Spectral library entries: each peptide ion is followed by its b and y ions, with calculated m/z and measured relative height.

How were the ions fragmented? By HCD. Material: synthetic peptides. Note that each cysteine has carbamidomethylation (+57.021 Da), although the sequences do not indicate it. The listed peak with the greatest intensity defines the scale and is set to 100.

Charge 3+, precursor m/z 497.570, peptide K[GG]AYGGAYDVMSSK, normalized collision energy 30
147.113 <9> = y1
234.145 <19> = y2
276.147 <2> = y5++
314.182 <10> = b2
321.177 <41> = y3
415.192 <7> = y7++
452.217 <66> = y4
470.712 <2> = b8++
477.246 <12> = b3
534.267 <4> = b4
551.286 <51> = y5
591.289 <33> = b5
662.326 <100> = b6
666.313 <92> = y6
825.389 <6> = b7
829.376 <25> = y7
900.413 <2> = y8
940.416 <20> = b8
957.435 <1> = y9
1014.456 <3> = y10
1039.484 <3> = b9

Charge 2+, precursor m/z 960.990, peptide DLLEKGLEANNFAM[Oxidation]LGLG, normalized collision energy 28
189.123 <22> = y2
229.118 <28> = b2
246.145 <12> = y3
342.202 <25> = b3
359.229 <45> = y4
471.245 <26> = b4
506.264 <32> = y5
577.301 <19> = y6
599.309 <35> = b11++
656.361 <13> = b6
672.843 <69> = b12++
708.362 <70> = b13++
724.370 <12> = y7
769.445 <49> = b7
781.880 <100> = b14++
838.413 <22> = y8
866.932 <50> = b16++
898.488 <53> = b8
923.474 <8> = b17++
952.456 <16> = y9
969.525 <31> = b9
1023.493 <6> = y10
1083.568 <19> = b10
1197.611 <20> = b11
1344.679 <16> = b12
1415.717 <13> = b13
1562.752 <9> = b14

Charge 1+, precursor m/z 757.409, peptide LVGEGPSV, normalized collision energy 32
205.118 <12> = y2
213.160 <20> = b2
270.181 <14> = b3
302.171 <100> = y3
359.193 <92> = y4
399.224 <8> = b4
456.245 <5> = b5
488.235 <8> = y5
545.257 <40> = y6
553.298 <1> = b6
640.330 <4> = b7
644.325 <9> = y7

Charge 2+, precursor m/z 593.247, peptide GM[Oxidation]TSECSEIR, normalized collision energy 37
175.119 <29> = y1
205.064 <43> = b2
288.203 <44> = y2
306.112 <9> = b3
332.658 <3> = y5++
417.246 <9> = y3
504.278 <27> = y4
664.308 <72> = y5
793.351 <51> = y6
880.383 <87> = y7
981.431 <100> = y8

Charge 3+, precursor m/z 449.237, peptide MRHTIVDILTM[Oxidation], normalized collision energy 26
166.053 <62> = y1
263.631 <6> = b4++
267.101 <43> = y2
320.173 <7> = b5++
369.708 <5> = b6++
380.185 <1> = y3
425.208 <4> = b3
427.221 <100> = b7++
483.763 <58> = b8++
526.255 <4> = b4
540.305 <15> = b9++
590.829 <11> = b10++
639.340 <7> = b5
738.408 <4> = b6
853.435 <35> = b7
966.519 <27> = b8
1079.603 <5> = b9

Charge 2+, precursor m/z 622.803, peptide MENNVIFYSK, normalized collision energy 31
147.113 <41> = y1
234.145 <60> = y2
261.090 <64> = b2
375.133 <7> = b3
397.208 <74> = y3
489.176 <21> = b4
544.277 <99> = y4
588.245 <19> = b5
657.361 <100> = y5
756.429 <27> = y6
870.472 <30> = y7
984.515 <83> = y8
1113.557 <30> = y9

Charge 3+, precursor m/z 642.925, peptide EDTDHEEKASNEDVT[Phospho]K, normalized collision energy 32
147.113 <57> = y1
245.077 <34> = b2
492.699 <21> = b8++
528.217 <34> = b9++
693.276 <18> = b12++
727.253 <48> = b6
750.790 <100> = b13++
800.324 <31> = b14++
841.849 <71> = y14++
856.296 <30> = b7

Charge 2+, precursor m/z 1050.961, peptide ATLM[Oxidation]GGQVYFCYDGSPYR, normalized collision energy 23
175.119 <8> = y1
286.176 <4> = b3
433.212 <24> = b4
435.235 <52> = y3
490.233 <4> = b5
522.267 <4> = y4
547.254 <7> = b6
579.289 <30> = y5
675.313 <26> = b7
694.315 <22> = y6
774.381 <54> = b8
857.379 <24> = y7
908.377 <34> = y15++
937.445 <33> = b9
964.919 <47> = y16++
1017.409 <57> = y8
1084.513 <24> = b10
1164.478 <62> = y9
1244.544 <11> = b11
1327.541 <100> = y10
1407.607 <4> = b12
1426.610 <36> = y11
1522.634 <4> = b13
1554.668 <8> = y12
1611.690 <4> = y13
1666.688 <7> = b15

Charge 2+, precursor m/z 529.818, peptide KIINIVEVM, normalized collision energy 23
150.058 <67> = y1
249.127 <40> = y2
341.237 <11> = b6++
355.270 <6> = b3
378.169 <8> = y3
405.758 <30> = b7++
455.292 <14> = b8++
469.313 <2> = b4
477.238 <7> = y4
582.397 <17> = b5
681.466 <22> = b6
704.365 <2> = y6
810.508 <100> = b7
909.577 <79> = b8